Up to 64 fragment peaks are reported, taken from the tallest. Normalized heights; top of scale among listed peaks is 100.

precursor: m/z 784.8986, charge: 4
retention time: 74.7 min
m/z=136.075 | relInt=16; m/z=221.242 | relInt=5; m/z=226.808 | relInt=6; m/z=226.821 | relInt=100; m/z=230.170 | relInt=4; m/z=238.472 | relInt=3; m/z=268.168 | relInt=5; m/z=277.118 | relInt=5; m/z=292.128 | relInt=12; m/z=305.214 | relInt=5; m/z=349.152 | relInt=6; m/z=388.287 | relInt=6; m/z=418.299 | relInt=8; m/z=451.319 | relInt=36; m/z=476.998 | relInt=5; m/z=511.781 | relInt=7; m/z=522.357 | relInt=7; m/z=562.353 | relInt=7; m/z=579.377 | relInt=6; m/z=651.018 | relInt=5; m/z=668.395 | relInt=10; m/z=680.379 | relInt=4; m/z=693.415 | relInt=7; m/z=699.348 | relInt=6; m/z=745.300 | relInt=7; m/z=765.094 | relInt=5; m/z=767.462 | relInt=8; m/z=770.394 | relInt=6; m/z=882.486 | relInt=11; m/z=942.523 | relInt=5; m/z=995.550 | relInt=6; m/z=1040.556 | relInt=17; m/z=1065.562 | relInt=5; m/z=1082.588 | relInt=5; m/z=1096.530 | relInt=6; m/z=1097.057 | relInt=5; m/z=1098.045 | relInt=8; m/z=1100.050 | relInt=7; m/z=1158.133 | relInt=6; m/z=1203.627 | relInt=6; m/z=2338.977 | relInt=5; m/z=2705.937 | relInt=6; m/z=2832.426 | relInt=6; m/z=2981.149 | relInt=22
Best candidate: [TMTpro]-ISYVDTGYQYQGVFESGSGTNQK[TMTpro] (99%)
Elemental formula: C127[13C]14H212N30[15N]4O46; Monoisotopic mass: 3135.5646 Da; Precursor error: +0.2 ppm; Explained intensity: 37%; Bonds covered: 11 of 22; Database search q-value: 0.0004
Ions assigned: 451.319 [y1] | 579.377 [y2] | 693.415 [y3] | 995.550 [y7] | 1082.588 [y8] | 418.299 [b1] | 668.395 [b3] | 767.462 [b4] | 882.486 [b5] | 1040.556 [b7] | 1203.627 [b8] | 562.353 [y2-NH3] | 1065.562 [y8-NH3] | 349.152 [int GYQ] | 136.075 [imm(Y)] | 305.214 [tag ion]

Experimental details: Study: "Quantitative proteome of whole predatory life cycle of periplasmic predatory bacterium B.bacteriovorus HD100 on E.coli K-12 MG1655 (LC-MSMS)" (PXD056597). Biological source: Bdellovibrio bacteriovorus HD100. The protease used was trypsin. The instrument in this experiment was Orbitrap Fusion Lumos.